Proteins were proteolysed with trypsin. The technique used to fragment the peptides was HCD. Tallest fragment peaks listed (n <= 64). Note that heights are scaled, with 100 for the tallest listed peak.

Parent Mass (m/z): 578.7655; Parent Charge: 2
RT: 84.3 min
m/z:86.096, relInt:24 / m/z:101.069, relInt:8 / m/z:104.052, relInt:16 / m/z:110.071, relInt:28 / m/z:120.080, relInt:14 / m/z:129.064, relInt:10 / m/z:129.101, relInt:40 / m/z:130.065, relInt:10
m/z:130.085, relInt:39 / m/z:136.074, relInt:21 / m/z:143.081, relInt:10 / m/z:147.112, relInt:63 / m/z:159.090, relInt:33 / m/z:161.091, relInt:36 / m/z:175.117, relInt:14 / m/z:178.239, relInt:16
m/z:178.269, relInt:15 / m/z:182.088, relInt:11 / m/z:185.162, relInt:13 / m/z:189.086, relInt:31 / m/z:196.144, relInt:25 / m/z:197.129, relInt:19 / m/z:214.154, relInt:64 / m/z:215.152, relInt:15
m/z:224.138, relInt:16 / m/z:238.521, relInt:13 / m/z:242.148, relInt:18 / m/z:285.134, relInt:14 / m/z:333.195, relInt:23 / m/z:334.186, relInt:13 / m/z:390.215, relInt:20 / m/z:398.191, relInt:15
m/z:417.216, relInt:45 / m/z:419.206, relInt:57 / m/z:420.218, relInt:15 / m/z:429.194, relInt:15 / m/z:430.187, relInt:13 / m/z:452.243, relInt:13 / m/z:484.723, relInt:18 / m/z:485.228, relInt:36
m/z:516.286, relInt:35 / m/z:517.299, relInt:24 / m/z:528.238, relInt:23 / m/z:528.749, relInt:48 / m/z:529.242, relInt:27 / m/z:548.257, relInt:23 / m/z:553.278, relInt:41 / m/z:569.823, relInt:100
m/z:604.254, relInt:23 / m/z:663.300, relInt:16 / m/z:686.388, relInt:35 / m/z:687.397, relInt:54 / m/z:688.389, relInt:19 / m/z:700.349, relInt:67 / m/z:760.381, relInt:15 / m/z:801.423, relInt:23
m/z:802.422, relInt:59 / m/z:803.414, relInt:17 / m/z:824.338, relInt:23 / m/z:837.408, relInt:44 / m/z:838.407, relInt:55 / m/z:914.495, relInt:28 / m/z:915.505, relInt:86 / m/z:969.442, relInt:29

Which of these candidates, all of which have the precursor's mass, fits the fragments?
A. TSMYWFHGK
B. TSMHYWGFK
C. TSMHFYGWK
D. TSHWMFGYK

TSMHFYGWK, labeled C. Ion types: b and y; matched: 6 for A, 7 for B, 12 for C and 4 for D.

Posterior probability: 99%
Fragment ions: 147.11 [y_1], 333.20 [y_2], 390.22 [y_3], 553.28 [y_4], 700.35 [y_5], 837.41 [y_6], 419.21 [y_6²⁺], 484.72 [y_7²⁺], 528.24 [y_8²⁺], 189.09 [b_2], 604.25 [b_5], 824.34 [b_7], 129.10 [y_1-H2O], 130.09 [y_1-NH3], 161.09 [a_2], 104.05 [immonium M], 110.07 [immonium H], 120.08 [immonium F], 136.07 [immonium Y], 159.09 [immonium W]